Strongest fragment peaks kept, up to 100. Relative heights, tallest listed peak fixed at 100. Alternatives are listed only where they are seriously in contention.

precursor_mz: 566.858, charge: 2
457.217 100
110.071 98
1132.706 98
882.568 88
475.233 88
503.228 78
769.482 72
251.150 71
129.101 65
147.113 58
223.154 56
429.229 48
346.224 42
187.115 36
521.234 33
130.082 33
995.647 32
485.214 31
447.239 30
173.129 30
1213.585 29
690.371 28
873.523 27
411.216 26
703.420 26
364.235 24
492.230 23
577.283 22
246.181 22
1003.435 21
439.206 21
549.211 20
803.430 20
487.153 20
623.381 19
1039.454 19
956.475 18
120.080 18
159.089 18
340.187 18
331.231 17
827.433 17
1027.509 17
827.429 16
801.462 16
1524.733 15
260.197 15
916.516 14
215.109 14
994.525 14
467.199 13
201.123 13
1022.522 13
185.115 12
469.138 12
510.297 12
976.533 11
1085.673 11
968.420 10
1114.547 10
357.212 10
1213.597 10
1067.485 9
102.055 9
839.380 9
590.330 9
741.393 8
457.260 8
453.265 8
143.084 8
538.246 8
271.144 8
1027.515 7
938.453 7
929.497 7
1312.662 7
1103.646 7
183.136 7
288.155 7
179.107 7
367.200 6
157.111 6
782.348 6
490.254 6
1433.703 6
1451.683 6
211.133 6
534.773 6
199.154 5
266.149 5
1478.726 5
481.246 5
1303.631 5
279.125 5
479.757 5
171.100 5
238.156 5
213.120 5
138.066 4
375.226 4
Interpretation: HLLPELVALK
Probability correct: 0.99
Modifications: none; Bond coverage: 8 of 9; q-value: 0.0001; Observed mass: 1131.701 Da; Order taken from the database: P4-E5
Assigned peaks: 147.113 [y1], 260.197 [y2], 331.231 [y3], 769.482 [y7], 882.568 [y8], 995.647 [y9], 251.150 [b2], 364.235 [b3], 590.330 [b5], 703.420 [b6], 873.523 [b8], 129.101 [y1-H2O], 346.224 [b3-H2O], 223.154 [a2], 1132.706 [precursor], 340.187 [int(LPE)], 623.381 [int(PELVAL)], 102.055 [Imm-E], 110.071 [Imm-H]

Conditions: Enzyme: trypsin.